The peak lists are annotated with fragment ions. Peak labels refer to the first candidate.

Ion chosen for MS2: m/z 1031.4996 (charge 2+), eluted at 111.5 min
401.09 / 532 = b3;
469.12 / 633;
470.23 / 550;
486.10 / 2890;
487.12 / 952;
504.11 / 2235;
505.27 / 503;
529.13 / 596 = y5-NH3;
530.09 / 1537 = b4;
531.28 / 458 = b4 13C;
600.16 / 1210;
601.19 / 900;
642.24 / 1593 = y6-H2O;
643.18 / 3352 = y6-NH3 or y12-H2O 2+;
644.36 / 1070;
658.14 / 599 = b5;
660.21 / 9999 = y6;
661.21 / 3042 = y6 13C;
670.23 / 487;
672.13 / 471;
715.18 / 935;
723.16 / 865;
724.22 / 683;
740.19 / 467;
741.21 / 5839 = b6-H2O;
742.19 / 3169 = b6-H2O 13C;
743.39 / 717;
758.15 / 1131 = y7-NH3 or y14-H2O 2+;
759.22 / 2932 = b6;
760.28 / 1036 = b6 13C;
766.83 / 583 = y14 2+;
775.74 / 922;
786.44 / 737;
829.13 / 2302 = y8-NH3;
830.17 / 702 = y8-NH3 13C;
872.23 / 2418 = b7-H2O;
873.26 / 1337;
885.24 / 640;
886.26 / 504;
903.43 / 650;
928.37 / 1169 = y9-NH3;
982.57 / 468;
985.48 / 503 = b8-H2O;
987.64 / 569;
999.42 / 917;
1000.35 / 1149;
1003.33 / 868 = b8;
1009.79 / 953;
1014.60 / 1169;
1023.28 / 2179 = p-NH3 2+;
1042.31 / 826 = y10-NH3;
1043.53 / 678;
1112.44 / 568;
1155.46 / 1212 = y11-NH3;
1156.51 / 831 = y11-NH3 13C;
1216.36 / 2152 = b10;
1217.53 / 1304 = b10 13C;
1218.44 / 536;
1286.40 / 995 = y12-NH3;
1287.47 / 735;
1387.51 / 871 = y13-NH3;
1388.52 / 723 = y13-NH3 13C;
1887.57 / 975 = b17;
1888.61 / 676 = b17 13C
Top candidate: (fo)-MIQEQTMLNVADNSGARR
Confidence: 85%
PTMs: formylation on the N-terminus | Chemical formula: C82H140N28O30S2 | Matched intensity: 67% | Bonds covered: 8 of 17 | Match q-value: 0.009 | Species: Escherichia coli | Order taken from the database: M1-Q3, M7-L8, N9-V10, A11-D12, N13-R17

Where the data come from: Sample origin: Escherichia coli. The protease used was trypsin. Fragmentation was carried out by CID, with LTQ Orbitrap Elite as the instrument. Fragment tolerance: 0.5 m/z.